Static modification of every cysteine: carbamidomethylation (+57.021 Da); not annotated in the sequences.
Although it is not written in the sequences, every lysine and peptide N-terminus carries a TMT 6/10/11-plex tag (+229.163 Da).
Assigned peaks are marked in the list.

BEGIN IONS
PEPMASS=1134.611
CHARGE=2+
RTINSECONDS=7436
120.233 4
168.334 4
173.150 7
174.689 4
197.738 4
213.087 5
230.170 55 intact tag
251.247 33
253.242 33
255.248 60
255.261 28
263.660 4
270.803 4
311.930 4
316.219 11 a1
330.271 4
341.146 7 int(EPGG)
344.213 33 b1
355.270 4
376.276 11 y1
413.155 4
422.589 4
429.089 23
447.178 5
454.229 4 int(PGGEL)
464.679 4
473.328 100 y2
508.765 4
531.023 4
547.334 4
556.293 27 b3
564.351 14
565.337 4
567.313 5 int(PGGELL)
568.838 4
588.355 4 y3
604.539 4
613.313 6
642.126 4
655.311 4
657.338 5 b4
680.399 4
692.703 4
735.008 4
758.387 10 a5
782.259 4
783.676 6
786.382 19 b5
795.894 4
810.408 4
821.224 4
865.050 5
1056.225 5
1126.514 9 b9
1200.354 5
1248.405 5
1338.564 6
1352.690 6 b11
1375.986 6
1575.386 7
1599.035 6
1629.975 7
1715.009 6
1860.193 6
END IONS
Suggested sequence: NPDTEPGGELLLGGTDPK
Conf.: 99%
Lower-ranked matches: none in contention
Mods: only the fixed ones | Calculated mass: 2267.2051 Da | Bond coverage: 9 of 17 | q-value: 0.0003 | Taxon: Cyprinodon variegatus

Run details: This sample is of Cyprinodon variegatus origin. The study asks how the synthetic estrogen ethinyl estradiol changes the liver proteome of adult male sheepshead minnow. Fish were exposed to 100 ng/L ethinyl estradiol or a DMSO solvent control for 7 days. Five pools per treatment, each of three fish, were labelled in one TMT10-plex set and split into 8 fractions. Sample conditions: run type: fraction series; material: liver; sex: male; TMT mix: 5 ethinyl estradiol 100 ng/L pools and 5 solvent control (DMSO) pools; time: 7 days exposure. The digestion used trypsin. Acquisition instrument: LTQ Orbitrap Elite.